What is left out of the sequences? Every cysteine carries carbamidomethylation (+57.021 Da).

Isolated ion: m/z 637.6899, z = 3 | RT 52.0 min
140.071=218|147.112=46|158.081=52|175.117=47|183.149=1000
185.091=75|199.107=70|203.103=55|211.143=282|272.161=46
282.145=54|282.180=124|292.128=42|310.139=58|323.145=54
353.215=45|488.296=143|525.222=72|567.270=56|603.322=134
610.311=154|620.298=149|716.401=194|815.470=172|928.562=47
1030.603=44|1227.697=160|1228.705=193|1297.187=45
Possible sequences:
  ETPIAATPTTLVLDKQGR (prob. 0.45)
  ETPIAATPTTLVIDKQGR (prob. 0.45)
These differ only by I and L, which have the same mass.
Interpreted peaks, taking the likeliest candidate: 716.40 y6, 1228.71 y11 iso1, 815.47 y7, 1227.70 y11, 488.30 y4, 603.32 y5, 282.18 PIA internal, 310.14 b3-H2O, 203.10 a2, 928.56 y8, 175.12 y1, 353.22 PIAA internal

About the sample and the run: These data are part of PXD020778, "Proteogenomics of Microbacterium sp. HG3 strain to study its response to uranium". Organism: Microbacterium sp. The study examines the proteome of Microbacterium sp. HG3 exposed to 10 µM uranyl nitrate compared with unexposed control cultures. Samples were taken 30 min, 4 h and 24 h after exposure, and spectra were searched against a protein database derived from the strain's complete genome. Digestion: trypsin. Run on Q Exactive HF.